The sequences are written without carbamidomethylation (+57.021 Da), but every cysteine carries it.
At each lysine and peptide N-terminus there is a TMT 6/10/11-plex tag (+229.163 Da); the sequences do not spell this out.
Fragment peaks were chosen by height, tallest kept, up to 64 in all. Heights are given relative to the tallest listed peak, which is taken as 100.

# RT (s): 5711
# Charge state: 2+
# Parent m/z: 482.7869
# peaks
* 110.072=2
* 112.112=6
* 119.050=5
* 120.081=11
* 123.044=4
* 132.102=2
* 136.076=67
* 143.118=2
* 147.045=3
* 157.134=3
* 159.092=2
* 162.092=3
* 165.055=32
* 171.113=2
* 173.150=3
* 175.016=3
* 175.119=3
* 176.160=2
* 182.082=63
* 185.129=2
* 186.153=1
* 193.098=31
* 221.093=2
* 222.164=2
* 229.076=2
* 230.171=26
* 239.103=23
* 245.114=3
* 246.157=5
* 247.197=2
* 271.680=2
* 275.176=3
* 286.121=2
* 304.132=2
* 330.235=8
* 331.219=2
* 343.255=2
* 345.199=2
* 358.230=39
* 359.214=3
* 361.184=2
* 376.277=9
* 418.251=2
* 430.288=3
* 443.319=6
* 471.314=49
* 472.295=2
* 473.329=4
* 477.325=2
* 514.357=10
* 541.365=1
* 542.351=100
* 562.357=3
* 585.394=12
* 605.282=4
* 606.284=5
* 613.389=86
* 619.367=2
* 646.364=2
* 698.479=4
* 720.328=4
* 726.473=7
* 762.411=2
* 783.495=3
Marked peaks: 182.08 (y1+); 239.10 (y2+); 358.23 (b1+); 471.31 (b2+); 542.35 (b3+); 613.39 (b4+); 726.47 (b5+); 783.50 (b6+); 221.09 (y2-H2O+); 330.24 (a1+); 443.32 (a2+); 514.36 (a3+); 585.39 (a4+); 698.48 (a5+); 143.12 (int LG-CO); 157.13 (int LA-CO); 171.11 (int LG); 185.13 (int LA); 136.08 (Imm-Y); 230.17 (intact tag)
Proposed sequence: QLAALGY (firm)
PTMs: only the fixed ones | Calculated monoisotopic mass: 963.5592 Da | Backbone bonds with an ion: 6 of 6 | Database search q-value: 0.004 | From protein: Large ribosomal subunit protein uL13A (RPL16A, P26784) | Position in protein: 193-199

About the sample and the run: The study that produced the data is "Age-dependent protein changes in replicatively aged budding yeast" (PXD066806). Species sampled: Saccharomyces cerevisiae. Experimental condition: strain: BY4743 (diploid); material: isolated nuclei. Enzyme used for proteolysis: trypsin. These spectra were measured on Q Exactive.